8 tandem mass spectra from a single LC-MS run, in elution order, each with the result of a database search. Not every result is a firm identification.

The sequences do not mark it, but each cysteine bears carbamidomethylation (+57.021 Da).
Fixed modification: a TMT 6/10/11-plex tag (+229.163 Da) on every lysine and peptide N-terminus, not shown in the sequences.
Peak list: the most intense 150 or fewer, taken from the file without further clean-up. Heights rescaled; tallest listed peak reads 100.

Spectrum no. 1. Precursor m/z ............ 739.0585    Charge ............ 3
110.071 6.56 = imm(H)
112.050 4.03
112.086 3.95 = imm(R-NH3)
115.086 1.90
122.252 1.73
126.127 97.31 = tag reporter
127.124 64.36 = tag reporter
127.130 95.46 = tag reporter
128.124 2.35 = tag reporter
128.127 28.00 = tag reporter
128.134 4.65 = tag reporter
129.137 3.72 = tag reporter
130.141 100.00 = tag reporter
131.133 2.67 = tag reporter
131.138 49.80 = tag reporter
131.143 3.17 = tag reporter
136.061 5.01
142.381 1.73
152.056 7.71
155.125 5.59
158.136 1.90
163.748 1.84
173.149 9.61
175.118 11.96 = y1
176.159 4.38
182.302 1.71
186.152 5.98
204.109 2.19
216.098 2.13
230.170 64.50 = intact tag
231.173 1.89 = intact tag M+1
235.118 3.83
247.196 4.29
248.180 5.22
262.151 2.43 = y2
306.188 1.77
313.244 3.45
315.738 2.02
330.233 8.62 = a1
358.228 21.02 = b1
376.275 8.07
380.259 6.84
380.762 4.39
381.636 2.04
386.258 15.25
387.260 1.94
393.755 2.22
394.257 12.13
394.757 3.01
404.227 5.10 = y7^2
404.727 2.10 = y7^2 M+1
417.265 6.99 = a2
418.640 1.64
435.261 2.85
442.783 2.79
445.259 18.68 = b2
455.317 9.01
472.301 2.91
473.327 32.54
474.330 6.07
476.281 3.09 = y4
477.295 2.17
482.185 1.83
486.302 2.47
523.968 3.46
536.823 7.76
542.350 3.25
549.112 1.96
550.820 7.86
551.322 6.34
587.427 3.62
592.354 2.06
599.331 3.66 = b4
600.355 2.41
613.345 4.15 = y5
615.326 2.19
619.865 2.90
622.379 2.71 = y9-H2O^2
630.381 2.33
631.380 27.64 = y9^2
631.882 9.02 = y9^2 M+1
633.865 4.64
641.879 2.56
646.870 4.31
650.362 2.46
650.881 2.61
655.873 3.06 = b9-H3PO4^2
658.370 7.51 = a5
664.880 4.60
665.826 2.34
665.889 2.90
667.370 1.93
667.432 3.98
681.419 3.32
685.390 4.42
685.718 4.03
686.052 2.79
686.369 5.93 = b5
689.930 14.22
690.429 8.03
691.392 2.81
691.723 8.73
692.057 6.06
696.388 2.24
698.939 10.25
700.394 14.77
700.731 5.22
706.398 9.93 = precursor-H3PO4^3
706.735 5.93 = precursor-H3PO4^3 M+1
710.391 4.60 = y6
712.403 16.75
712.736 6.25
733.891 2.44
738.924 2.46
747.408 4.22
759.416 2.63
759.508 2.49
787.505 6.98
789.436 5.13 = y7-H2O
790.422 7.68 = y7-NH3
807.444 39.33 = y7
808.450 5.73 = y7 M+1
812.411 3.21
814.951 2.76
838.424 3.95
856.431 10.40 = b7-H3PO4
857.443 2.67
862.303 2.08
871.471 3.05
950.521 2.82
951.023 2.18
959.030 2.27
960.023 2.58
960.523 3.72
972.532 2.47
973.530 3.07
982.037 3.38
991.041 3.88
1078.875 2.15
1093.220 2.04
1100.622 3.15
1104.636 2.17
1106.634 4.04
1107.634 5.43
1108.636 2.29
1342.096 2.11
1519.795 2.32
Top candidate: QSPGSTS[+79.9663]PKPPHTLSR
Confidence: 75%
Close rivals: QSPGST[+79.9663]SPKPPHTLSR (prob. 15%); QSPGS[+79.9663]TSPKPPHTLSR (prob. 5%)

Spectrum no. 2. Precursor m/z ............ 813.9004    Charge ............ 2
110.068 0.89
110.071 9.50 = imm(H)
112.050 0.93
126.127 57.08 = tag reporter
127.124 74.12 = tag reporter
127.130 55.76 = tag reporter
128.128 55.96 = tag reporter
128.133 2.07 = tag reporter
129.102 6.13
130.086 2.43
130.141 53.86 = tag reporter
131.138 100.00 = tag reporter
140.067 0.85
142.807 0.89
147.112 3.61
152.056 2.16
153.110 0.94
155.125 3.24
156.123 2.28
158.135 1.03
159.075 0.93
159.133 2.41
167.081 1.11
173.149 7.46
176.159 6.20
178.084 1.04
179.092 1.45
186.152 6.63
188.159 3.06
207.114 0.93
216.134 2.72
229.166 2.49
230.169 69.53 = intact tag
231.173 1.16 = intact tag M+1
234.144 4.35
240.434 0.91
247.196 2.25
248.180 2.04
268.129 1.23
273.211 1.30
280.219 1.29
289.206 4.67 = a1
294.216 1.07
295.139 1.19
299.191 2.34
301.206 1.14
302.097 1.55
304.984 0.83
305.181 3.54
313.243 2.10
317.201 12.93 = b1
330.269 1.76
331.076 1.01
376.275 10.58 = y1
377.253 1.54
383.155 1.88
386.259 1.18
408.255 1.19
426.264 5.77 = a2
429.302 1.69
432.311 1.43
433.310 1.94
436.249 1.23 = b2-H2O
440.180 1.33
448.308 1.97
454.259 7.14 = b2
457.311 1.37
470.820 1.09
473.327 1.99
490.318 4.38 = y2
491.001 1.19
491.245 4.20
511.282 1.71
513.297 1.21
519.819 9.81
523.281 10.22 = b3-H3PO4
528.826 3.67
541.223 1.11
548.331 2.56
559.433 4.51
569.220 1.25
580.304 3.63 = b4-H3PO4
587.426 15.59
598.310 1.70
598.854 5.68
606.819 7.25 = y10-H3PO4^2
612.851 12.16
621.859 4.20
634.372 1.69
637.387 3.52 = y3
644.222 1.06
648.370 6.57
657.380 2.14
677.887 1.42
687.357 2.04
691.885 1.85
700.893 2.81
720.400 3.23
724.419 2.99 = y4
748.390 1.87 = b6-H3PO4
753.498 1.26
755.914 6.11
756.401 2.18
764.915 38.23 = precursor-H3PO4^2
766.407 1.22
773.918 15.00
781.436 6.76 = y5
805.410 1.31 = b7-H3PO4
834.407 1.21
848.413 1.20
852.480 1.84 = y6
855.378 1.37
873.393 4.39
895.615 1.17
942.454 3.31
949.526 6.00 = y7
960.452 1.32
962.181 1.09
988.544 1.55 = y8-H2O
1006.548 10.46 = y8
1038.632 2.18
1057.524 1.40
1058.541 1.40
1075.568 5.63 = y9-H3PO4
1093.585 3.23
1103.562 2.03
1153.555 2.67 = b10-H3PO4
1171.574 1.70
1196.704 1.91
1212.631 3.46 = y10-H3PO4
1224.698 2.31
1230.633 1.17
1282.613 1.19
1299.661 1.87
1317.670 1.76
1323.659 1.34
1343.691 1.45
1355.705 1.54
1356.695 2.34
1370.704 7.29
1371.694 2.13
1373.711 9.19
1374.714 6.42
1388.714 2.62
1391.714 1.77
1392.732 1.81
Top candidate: SHS[+79.9663]GPAGSFNK
Confidence: 90%
Close rivals: none in contention

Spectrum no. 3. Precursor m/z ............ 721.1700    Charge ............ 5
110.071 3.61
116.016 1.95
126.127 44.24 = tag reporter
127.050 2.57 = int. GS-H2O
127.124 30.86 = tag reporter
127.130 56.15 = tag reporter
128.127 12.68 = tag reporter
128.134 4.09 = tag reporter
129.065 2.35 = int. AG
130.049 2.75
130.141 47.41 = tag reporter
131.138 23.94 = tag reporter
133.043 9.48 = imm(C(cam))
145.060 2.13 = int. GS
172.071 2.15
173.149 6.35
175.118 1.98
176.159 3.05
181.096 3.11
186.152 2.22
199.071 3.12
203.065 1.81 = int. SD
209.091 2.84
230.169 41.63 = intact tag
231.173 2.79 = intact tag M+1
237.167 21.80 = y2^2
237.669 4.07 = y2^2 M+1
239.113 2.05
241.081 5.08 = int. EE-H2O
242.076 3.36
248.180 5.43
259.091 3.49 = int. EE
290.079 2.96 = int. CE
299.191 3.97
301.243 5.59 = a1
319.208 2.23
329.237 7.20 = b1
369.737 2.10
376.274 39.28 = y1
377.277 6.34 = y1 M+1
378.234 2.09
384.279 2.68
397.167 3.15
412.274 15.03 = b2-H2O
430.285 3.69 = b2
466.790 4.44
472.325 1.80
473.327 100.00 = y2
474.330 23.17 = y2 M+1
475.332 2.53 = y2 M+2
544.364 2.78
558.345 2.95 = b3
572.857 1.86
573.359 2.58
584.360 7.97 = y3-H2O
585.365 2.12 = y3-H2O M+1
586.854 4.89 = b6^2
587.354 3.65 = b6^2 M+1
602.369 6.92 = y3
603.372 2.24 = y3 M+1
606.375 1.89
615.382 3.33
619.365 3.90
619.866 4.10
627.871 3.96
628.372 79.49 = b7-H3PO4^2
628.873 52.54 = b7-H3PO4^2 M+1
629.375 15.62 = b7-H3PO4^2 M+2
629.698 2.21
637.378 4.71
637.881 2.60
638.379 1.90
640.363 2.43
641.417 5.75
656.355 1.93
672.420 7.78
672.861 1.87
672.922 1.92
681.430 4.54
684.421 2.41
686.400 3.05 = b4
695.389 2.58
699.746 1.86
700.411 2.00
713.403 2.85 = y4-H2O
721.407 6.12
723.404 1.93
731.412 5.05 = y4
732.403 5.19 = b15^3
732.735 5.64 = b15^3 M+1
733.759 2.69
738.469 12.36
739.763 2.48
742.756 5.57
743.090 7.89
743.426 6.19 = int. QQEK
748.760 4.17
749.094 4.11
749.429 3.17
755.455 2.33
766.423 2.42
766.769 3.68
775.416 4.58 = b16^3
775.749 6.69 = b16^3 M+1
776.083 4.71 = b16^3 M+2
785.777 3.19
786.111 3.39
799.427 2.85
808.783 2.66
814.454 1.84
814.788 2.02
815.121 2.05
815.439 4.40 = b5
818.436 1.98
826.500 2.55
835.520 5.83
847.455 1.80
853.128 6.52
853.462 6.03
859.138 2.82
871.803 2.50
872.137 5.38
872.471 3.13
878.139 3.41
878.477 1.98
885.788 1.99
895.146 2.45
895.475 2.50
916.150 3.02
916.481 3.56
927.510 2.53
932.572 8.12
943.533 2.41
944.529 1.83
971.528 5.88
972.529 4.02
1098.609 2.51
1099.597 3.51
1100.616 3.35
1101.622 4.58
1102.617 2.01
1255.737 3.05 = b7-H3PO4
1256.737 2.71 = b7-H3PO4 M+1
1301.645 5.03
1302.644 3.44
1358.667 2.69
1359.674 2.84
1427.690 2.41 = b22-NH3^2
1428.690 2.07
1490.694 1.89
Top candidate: VTQQEKT[+79.9663]PPPRPSPLEAGSDGCEEPK
Confidence: 45%
Close rivals: VTQQEKTPPPRPS[+79.9663]PLEAGSDGCEEPK (prob. 40%); VTQQEKTPPPRPSPLEAGS[+79.9663]DGCEEPK (prob. 10%)

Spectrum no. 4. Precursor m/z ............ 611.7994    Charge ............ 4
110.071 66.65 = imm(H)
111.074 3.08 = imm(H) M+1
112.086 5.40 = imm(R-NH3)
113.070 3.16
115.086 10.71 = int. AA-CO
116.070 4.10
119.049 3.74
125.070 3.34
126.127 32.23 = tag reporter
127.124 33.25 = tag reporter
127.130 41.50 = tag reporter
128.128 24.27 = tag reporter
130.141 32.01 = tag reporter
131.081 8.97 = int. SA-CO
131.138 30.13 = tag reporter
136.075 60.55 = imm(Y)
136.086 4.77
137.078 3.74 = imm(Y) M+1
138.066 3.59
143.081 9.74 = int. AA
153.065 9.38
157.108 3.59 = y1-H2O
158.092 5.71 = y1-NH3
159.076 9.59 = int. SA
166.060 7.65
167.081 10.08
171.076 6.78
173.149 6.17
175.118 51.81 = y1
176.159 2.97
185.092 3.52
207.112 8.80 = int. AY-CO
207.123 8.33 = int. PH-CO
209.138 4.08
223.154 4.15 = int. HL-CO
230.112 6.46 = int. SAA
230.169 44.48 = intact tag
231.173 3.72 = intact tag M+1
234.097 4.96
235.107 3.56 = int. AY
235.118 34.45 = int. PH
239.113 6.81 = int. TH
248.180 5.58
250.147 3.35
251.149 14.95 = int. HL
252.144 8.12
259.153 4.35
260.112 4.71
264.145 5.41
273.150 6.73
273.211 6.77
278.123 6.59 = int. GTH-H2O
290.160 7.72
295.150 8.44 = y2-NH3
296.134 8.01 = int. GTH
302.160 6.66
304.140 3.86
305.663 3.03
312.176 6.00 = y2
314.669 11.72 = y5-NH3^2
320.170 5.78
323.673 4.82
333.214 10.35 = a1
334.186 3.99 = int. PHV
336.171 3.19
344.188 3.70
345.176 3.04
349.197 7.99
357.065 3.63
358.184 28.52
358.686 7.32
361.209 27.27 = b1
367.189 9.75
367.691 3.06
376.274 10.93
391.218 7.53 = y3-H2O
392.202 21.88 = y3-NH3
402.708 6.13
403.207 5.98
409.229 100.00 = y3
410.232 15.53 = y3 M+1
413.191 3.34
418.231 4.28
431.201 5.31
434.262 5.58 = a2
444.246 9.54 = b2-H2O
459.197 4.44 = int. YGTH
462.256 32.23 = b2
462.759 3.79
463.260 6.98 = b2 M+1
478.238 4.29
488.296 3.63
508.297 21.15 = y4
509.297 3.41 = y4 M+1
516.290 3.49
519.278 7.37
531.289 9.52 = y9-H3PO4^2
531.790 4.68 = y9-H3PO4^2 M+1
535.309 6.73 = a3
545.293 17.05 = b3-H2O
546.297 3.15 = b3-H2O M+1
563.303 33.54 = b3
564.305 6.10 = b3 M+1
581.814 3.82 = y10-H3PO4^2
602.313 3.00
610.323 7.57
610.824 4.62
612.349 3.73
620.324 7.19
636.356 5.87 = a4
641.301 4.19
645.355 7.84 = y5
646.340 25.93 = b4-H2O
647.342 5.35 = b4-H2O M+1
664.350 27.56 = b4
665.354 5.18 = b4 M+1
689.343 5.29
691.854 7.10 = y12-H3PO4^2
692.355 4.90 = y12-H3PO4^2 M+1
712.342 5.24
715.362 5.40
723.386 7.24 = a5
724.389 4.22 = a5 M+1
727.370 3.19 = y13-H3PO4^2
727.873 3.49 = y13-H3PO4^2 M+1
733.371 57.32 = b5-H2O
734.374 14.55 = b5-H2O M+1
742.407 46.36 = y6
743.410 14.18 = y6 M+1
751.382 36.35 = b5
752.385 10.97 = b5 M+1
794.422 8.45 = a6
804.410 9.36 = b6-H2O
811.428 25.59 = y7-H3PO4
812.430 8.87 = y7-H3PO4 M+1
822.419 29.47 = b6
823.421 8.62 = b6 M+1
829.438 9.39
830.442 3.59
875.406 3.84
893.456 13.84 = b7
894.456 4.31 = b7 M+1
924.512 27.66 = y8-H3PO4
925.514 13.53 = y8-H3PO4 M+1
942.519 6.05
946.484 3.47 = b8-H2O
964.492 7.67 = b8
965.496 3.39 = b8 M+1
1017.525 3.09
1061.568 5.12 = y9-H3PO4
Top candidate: MTTTSAAAYGTHLS[+79.9663]PHVPHR
Confidence: 98%
Close rivals: none in contention

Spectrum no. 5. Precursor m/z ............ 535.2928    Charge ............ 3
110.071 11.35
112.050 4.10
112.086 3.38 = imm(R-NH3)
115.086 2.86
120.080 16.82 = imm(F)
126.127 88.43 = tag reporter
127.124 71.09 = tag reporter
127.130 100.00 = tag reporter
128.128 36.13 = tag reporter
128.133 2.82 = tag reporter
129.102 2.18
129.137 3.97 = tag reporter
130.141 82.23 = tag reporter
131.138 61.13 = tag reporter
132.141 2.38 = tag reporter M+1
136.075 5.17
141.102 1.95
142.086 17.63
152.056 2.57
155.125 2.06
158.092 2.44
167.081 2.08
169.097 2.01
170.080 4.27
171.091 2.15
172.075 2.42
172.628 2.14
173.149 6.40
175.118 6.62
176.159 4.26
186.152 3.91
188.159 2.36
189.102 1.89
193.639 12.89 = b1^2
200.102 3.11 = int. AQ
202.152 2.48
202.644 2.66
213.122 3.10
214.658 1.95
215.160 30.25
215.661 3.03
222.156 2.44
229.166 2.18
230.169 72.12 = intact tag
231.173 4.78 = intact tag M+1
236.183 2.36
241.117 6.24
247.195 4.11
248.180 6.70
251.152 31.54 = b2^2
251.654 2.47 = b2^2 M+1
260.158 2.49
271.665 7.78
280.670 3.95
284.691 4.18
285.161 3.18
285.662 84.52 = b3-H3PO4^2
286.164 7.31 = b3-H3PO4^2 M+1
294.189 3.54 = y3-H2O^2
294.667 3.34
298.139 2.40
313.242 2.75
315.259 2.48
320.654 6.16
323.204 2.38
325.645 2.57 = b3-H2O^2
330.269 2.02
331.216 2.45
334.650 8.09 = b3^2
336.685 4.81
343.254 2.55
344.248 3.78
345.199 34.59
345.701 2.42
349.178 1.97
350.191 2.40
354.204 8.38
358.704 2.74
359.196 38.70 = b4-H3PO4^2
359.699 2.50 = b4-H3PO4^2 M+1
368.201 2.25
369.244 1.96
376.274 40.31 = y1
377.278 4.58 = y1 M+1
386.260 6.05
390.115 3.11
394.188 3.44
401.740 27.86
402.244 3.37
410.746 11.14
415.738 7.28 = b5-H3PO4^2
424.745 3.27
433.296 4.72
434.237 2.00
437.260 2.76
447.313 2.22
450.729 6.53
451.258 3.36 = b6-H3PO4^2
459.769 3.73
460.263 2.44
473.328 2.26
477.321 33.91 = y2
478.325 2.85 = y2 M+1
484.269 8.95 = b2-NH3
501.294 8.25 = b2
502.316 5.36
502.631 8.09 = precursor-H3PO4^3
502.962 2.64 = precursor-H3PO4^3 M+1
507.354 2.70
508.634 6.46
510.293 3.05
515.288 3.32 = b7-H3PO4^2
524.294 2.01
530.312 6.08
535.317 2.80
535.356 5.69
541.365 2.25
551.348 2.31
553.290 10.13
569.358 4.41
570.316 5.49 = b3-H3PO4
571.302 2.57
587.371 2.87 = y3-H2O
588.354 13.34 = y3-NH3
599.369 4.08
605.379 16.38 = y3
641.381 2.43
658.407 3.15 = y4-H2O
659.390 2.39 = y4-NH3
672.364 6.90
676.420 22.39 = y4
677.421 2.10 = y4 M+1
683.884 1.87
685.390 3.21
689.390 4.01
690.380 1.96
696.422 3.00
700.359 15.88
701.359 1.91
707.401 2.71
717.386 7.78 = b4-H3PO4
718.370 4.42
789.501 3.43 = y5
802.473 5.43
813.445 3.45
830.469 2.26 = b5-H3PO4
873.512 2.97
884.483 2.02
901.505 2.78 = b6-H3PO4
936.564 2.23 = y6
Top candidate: RDS[+79.9663]FLAQTK
Confidence: 99%
Close rivals: none in contention

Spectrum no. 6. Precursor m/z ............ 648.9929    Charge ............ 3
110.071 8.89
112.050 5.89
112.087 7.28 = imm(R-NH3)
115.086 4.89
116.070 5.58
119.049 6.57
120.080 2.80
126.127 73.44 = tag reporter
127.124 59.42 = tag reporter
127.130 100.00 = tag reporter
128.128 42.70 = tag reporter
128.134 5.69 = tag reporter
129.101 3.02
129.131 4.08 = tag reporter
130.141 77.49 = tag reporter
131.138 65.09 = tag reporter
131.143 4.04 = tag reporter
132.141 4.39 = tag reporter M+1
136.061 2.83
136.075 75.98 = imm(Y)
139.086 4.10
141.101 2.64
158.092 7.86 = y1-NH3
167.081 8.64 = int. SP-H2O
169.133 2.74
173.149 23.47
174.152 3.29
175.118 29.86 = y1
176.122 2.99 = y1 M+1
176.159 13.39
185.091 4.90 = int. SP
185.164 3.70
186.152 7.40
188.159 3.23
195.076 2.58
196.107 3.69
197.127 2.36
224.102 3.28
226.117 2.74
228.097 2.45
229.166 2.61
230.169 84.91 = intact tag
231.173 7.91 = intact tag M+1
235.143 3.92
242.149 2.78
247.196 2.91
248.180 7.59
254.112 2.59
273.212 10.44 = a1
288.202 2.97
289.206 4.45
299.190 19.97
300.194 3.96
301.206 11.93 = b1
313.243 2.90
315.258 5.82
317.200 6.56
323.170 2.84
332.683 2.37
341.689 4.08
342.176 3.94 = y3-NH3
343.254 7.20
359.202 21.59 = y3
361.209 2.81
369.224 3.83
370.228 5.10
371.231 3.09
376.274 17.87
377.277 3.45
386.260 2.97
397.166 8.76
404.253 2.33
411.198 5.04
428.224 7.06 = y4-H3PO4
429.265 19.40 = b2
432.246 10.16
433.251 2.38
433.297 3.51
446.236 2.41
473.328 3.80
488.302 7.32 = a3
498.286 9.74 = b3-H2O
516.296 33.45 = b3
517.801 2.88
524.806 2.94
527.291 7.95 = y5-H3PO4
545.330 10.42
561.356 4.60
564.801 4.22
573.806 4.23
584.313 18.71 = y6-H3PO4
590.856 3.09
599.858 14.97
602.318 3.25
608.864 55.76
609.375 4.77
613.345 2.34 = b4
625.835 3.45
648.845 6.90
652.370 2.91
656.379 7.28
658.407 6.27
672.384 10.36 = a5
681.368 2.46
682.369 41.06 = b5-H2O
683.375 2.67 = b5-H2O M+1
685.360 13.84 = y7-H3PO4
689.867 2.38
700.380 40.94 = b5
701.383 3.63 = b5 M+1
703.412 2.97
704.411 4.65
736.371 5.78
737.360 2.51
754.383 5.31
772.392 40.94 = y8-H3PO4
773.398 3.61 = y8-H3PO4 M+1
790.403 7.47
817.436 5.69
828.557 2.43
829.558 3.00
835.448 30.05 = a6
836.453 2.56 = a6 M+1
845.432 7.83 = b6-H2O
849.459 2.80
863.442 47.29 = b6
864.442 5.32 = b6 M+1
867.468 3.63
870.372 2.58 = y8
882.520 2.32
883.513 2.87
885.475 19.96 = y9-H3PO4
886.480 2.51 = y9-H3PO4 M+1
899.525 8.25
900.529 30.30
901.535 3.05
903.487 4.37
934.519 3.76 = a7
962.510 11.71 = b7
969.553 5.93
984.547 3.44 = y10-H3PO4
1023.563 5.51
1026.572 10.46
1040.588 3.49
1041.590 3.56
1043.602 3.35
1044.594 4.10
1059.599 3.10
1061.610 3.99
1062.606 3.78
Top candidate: AQSPSYVISTGVS[+79.9663]PSR
Confidence: 98%
Close rivals: none in contention

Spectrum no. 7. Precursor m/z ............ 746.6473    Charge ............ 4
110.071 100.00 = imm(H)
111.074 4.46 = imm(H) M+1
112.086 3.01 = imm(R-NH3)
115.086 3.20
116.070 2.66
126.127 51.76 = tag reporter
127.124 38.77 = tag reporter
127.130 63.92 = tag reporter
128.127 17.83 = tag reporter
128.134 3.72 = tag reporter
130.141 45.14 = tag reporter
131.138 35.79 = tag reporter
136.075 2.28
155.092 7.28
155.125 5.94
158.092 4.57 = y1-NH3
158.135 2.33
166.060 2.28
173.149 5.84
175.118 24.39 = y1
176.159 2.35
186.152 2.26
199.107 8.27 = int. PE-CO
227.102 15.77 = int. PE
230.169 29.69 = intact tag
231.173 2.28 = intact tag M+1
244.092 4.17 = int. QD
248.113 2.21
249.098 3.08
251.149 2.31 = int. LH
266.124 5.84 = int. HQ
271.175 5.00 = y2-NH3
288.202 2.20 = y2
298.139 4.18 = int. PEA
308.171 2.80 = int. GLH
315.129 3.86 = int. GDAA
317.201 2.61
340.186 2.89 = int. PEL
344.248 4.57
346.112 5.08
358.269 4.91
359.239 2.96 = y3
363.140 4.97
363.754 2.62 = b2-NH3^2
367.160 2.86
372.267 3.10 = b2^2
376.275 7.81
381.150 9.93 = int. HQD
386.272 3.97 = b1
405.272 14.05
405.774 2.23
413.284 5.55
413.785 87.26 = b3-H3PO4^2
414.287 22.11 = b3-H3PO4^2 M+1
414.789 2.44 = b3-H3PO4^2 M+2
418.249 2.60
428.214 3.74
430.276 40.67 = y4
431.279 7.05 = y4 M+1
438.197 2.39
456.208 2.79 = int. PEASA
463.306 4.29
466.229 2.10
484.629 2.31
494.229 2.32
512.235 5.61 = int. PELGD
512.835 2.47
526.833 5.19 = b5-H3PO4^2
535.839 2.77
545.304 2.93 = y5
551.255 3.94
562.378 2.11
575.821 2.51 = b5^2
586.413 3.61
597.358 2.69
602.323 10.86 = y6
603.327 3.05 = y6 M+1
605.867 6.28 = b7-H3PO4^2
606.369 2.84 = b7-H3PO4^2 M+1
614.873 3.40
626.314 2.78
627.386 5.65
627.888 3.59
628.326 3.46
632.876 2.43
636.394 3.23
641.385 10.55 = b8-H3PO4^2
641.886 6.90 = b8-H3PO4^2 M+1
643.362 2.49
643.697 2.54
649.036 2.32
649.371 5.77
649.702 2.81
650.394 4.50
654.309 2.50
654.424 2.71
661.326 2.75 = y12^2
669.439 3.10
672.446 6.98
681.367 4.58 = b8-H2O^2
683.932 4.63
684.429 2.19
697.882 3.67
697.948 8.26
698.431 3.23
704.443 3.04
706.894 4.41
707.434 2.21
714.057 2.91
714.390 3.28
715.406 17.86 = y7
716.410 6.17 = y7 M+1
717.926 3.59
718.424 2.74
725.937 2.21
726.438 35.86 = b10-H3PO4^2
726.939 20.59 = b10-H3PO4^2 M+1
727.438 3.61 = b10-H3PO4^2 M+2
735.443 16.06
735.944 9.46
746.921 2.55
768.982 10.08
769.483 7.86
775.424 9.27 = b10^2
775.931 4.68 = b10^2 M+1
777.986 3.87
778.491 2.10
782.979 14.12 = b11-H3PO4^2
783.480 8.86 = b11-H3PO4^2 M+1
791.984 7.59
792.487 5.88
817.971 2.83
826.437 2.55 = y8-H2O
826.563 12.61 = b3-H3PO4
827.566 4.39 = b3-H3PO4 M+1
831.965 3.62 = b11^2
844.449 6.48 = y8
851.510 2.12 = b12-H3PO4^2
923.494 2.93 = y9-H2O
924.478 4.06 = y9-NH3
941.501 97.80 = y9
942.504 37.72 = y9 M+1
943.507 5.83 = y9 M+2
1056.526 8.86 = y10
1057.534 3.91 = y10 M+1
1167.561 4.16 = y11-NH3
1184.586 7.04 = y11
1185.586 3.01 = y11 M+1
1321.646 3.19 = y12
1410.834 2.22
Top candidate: RKT[+79.9663]PEASAIGLHQDPELGDAALR
Confidence: 99%
Close rivals: none in contention

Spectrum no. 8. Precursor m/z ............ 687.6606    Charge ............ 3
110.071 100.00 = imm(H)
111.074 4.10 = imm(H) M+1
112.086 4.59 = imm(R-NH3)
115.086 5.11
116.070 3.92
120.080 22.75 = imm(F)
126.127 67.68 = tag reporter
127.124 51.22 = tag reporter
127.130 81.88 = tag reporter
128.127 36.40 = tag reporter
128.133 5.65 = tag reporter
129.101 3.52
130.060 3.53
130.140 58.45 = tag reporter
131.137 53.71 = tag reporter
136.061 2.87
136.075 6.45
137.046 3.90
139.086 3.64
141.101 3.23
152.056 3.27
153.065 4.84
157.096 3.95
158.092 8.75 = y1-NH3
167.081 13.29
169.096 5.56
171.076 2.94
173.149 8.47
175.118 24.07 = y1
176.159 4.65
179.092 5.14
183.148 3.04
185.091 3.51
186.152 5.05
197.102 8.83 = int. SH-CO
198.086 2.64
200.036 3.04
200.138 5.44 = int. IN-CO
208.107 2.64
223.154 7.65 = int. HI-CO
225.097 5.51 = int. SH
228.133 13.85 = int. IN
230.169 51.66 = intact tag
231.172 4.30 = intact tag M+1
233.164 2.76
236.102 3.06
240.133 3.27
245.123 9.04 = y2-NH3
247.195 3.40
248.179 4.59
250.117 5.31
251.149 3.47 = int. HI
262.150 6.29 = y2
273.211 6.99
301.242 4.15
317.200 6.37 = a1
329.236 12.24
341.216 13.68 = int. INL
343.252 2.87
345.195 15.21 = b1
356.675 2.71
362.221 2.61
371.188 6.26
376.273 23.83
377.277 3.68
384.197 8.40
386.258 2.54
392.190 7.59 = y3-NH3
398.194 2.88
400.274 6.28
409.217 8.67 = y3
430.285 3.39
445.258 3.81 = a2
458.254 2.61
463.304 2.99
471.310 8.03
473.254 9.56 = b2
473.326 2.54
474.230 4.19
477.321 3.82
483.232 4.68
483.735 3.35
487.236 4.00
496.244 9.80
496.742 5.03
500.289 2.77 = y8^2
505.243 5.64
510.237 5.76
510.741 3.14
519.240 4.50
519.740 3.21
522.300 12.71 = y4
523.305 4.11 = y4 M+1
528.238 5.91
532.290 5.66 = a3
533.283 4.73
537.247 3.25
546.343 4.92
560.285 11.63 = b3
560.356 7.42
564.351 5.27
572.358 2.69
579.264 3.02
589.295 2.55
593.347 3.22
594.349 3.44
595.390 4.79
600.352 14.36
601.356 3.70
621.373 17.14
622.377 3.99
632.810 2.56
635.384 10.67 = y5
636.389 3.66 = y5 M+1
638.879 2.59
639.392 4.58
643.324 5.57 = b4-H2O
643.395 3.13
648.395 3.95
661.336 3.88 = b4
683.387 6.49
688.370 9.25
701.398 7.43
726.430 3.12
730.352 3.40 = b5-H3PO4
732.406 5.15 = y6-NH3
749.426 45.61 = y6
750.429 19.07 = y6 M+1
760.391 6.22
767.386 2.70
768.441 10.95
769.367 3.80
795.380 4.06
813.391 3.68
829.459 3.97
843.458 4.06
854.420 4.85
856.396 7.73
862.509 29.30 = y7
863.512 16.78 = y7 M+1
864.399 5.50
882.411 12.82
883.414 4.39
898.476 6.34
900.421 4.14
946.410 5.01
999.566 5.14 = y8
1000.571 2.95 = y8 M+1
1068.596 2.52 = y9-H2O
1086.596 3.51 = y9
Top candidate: DQSTS[+79.9663]M[+15.9949]SHINLLFSR
Confidence: 65%
Close rivals: DQST[+79.9663]SM[+15.9949]SHINLLFSR (prob. 20%); DQSTSM[+15.9949]S[+79.9663]HINLLFSR (prob. 15%)

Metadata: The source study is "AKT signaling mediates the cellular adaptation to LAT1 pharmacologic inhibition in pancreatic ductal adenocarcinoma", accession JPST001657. Species of origin: Homo sapiens. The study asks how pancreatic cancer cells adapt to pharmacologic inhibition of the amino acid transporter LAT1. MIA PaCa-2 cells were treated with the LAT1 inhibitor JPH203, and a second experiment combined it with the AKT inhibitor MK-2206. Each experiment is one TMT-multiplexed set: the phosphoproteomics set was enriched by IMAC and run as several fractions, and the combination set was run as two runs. Protein cleavage by trypsin. Acquisition was done on Q Exactive.